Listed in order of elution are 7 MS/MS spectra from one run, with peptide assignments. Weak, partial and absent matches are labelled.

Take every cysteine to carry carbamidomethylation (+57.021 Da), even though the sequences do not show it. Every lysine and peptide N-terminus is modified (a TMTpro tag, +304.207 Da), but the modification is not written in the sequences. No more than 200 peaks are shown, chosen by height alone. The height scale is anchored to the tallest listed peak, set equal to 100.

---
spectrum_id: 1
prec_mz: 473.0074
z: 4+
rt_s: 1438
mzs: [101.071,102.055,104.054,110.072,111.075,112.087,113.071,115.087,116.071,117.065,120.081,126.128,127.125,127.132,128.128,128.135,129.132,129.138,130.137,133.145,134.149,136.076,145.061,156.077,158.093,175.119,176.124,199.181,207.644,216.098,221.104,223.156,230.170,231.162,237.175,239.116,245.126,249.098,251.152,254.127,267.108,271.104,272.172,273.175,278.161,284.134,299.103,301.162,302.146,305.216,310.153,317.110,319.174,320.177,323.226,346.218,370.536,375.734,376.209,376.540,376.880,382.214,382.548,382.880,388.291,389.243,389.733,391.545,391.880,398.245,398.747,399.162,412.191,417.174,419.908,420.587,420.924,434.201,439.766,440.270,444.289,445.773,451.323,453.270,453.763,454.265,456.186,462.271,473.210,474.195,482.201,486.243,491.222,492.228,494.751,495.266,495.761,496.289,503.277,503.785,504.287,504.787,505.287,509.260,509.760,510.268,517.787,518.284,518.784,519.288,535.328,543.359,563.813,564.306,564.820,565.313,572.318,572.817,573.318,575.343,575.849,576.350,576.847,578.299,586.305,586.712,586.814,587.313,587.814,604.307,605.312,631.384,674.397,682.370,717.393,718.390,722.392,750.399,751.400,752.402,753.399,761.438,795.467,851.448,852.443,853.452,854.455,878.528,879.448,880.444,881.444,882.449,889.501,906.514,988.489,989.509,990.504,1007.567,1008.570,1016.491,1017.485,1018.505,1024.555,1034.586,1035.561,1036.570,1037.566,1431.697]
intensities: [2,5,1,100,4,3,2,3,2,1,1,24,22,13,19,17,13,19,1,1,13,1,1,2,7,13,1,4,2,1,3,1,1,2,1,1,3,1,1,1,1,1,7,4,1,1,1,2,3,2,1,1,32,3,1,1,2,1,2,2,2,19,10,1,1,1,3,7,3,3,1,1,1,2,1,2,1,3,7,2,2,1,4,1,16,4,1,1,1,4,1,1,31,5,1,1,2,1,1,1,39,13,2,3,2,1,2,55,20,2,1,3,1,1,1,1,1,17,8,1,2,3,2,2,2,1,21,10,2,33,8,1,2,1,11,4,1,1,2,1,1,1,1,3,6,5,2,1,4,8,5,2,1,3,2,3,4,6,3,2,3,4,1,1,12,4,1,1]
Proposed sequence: RVMSQEHLLGDGSR
Estimated probability: 0.99
Alternative assignments: none
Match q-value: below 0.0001
Fragment annotation: 175.119 is y1 | 319.174 is y3 | 434.201 is y4 | 491.222 is y5 | 604.307 is y6 | 717.393 is y7 | 231.162 is b1²⁺ | 346.218 is b3²⁺ | 389.733 is b4²⁺ | 906.514 is b5 | 453.763 is b5²⁺ | 1035.561 is b6 | 518.284 is b6²⁺ | 586.814 is b7²⁺ | 391.545 is b7³⁺ | 158.093 is y1-NH3 | 245.126 is y2-NH3 | 301.162 is y3-H2O | 302.146 is y3-NH3 | 417.174 is y4-NH3 | 543.359 is b2-NH3 | 674.397 is b3-NH3 | 761.438 is b4-NH3 | 578.299 is b7-NH3²⁺ | 878.528 is a5 | 1007.567 is a6 | 117.065 is int(GS-CO) | 145.061 is int(GS) | 216.098 is int(SQ) | 223.156 is int(HL-CO) | 239.116 is int(EH-CO) | 249.098 is int(EH-H2O) | 251.152 is int(HL) | 267.108 is int(EH) | 317.110 is int(GDGS) | 482.201 is int(SQEH) | 101.071 is imm Q | 102.055 is imm E | 104.054 is imm M | 110.072 is imm H | 112.087 is imm R-NH3 | 305.216 is cleaved tag | 126.128 is reporter | 127.125 is reporter | 127.132 is reporter | 128.128 is reporter | 128.135 is reporter | 129.132 is reporter | 129.138 is reporter | 130.137 is reporter | 133.145 is reporter | 134.149 is reporter | 111.075 is imm H+i | 176.124 is y1+i | 320.177 is y3+i | 391.880 is b7³⁺+i | 454.265 is b5²⁺+i | 492.228 is y5+i | 518.784 is b6²⁺+i | 519.288 is b6²⁺+2i | 587.313 is b7²⁺+i | 587.814 is b7²⁺+2i | 605.312 is y6+i | 1008.570 is a6+i | 1036.570 is b6+i | 1037.566 is b6+2i

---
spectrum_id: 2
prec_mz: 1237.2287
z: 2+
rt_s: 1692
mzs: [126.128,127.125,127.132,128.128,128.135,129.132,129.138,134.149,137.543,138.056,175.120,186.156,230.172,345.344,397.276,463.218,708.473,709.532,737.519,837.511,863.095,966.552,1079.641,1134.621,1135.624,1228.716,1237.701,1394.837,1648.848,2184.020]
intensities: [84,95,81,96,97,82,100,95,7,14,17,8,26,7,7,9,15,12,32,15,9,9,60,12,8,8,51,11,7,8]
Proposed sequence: KGPSTVTDLEETKR
Estimated probability: 0.90
Alternative assignments: none
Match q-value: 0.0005
Fragment annotation: 175.120 is y1 | 708.473 is y3 | 837.511 is y4 | 966.552 is y5 | 1079.641 is y6 | 737.519 is b1 | 1394.837 is b8 | 709.532 is a1 | 1228.716 is precursor-NH3²⁺ | 126.128 is reporter | 127.125 is reporter | 127.132 is reporter | 128.128 is reporter | 128.135 is reporter | 129.132 is reporter | 129.138 is reporter | 134.149 is reporter

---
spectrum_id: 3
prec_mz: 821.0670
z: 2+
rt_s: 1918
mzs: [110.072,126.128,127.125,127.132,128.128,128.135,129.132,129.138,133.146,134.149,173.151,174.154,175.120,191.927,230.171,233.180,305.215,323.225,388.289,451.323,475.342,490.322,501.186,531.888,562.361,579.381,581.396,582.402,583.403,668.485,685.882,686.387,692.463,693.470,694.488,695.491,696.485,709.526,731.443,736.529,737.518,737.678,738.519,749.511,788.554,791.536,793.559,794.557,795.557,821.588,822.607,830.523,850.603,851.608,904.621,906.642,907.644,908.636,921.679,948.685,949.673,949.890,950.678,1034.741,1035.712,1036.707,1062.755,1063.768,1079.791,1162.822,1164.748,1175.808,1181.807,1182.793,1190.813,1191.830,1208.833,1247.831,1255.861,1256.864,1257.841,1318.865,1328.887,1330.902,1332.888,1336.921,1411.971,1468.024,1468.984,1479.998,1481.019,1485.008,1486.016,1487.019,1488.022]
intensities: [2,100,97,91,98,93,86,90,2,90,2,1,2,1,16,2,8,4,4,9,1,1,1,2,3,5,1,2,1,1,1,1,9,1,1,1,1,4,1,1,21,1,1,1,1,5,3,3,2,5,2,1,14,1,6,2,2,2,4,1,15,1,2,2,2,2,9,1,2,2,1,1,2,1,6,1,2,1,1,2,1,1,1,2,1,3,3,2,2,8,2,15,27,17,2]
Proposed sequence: KLVIAGK
Estimated probability: 0.70
Alternative assignments: none
Fragment annotation: 451.323 is y1 | 579.381 is y3 | 692.463 is y4 | 791.536 is y5 | 904.621 is y6 | 737.518 is b1 | 850.603 is b2 | 949.673 is b3 | 1062.755 is b4 | 531.888 is b4²⁺ | 1190.813 is b6 | 562.361 is y3-NH3 | 709.526 is a1 | 921.679 is a3 | 1162.822 is a6 | 305.215 is cleaved tag | 126.128 is reporter | 127.125 is reporter | 127.132 is reporter | 128.128 is reporter | 128.135 is reporter | 129.132 is reporter | 129.138 is reporter | 133.146 is reporter | 134.149 is reporter | 693.470 is y4+i | 738.519 is b1+i | 851.608 is b2+i | 950.678 is b3+i

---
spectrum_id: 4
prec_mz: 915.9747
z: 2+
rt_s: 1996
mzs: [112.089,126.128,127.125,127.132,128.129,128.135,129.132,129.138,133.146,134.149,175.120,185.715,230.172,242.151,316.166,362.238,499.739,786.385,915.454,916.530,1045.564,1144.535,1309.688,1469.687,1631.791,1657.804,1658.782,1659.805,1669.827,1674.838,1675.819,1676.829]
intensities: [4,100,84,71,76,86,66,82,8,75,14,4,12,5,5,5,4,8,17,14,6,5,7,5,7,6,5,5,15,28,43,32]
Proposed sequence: GCTYETQLQLSAR
Estimated probability: 0.90
Alternative assignments: none
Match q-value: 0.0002
Fragment annotation: 175.120 is y1 | 1045.564 is y9 | 1309.688 is y11 | 1469.687 is y12 | 362.238 is b1 | 786.385 is b4 | 1144.535 is b7 | 316.166 is y3-NH3 | 112.089 is imm R-NH3 | 126.128 is reporter | 127.125 is reporter | 127.132 is reporter | 128.129 is reporter | 128.135 is reporter | 129.132 is reporter | 129.138 is reporter | 133.146 is reporter | 134.149 is reporter

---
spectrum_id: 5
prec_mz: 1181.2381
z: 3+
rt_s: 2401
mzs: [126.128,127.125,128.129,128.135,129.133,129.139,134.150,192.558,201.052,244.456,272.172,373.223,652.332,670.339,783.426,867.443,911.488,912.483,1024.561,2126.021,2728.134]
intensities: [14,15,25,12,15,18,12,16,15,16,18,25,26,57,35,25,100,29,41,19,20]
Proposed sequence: DYSLQIQNVDVTDDGPYTCSVQTQHTPR
Estimated probability: 0.90
Alternative assignments: none
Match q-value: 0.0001
Fragment annotation: 272.172 is y2 | 373.223 is y3 | 867.443 is y7 | 670.339 is b3 | 783.426 is b4 | 911.488 is b5 | 1024.561 is b6 | 652.332 is b3-H2O | 126.128 is reporter | 127.125 is reporter | 128.129 is reporter | 128.135 is reporter | 129.133 is reporter | 129.139 is reporter | 134.150 is reporter | 912.483 is b5+i

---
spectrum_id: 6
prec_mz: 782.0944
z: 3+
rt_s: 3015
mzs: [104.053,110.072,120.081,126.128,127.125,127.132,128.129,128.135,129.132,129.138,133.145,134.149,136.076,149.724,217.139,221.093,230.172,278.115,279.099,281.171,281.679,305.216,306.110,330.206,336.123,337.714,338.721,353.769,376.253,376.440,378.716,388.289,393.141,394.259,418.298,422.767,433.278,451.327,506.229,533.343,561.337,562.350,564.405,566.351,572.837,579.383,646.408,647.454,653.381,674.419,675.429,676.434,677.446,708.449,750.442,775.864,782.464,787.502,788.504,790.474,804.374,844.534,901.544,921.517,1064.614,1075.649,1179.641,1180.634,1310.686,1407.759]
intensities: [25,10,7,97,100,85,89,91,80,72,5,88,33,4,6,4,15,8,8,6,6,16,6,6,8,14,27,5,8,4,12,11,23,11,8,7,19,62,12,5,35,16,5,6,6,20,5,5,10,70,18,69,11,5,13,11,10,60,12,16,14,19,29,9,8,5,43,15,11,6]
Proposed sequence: QQLLGGYDMLMNPQK
Estimated probability: 0.99
Alternative assignments: none
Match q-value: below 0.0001
Fragment annotation: 451.327 is y1 | 579.383 is y2 | 676.434 is y3 | 338.721 is y3²⁺ | 790.474 is y4 | 921.517 is y5 | 433.278 is b1 | 561.337 is b2 | 674.419 is b3 | 787.502 is b4 | 844.534 is b5 | 901.544 is b6 | 1064.614 is b7 | 1179.641 is b8 | 1310.686 is b9 | 562.350 is y2-NH3 | 281.679 is y2-NH3²⁺ | 330.206 is y3-NH3²⁺ | 533.343 is a2 | 221.093 is int(GY) | 278.115 is int(GGY) | 279.099 is int(YD) | 336.123 is int(GYD) | 393.141 is int(GGYD) | 104.053 is imm M | 136.076 is imm Y | 305.216 is cleaved tag | 126.128 is reporter | 127.125 is reporter | 127.132 is reporter | 128.129 is reporter | 128.135 is reporter | 129.132 is reporter | 129.138 is reporter | 133.145 is reporter | 134.149 is reporter | 788.504 is b4+i | 1180.634 is b8+i

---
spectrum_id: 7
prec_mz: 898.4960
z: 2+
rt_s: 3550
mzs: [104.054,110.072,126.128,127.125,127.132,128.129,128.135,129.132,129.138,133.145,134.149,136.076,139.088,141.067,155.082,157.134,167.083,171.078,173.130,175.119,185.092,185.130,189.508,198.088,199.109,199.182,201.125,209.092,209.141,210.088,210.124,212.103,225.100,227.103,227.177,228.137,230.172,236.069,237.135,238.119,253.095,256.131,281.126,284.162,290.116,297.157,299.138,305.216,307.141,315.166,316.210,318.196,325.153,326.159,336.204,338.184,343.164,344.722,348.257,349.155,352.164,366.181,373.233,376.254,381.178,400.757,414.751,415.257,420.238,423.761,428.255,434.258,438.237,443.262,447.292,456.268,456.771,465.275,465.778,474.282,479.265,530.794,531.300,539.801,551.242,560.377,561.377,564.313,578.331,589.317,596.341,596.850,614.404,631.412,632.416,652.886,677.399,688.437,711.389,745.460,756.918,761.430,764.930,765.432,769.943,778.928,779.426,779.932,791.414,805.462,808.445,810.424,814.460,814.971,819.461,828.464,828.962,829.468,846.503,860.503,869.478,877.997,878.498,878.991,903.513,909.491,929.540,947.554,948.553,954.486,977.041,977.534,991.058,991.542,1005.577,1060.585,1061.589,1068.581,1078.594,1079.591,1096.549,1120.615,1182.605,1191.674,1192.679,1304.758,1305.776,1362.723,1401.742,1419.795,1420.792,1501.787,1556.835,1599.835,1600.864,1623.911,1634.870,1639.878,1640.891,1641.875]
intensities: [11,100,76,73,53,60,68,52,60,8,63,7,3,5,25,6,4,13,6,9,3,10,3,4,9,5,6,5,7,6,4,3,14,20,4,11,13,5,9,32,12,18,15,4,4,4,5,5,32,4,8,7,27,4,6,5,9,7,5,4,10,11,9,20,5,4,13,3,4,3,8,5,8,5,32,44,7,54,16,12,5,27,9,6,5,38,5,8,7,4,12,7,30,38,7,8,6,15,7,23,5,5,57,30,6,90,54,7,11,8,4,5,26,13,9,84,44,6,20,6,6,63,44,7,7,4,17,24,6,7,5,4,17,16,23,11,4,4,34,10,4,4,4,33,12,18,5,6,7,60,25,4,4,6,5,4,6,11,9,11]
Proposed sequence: ELEDYIDNLLVR
Estimated probability: 0.90
Alternative assignments: none
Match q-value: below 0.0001
Fragment annotation: 175.119 is y1 | 614.404 is y5 | 1005.577 is y8 | 1120.615 is y9 | 1362.723 is y11 | 434.258 is b1 | 791.414 is b4 | 954.486 is b5 | 1182.605 is b7 | 136.076 is imm Y | 305.216 is cleaved tag | 126.128 is reporter | 127.125 is reporter | 127.132 is reporter | 128.129 is reporter | 128.135 is reporter | 129.132 is reporter | 129.138 is reporter | 133.145 is reporter | 134.149 is reporter

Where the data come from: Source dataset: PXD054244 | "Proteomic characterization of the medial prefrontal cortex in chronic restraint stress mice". The sample was prepared from Mus musculus. Experimental condition: material: medial prefrontal cortex. The proteins underwent trypsin digestion. For these measurements the instrument was Orbitrap Fusion Lumos.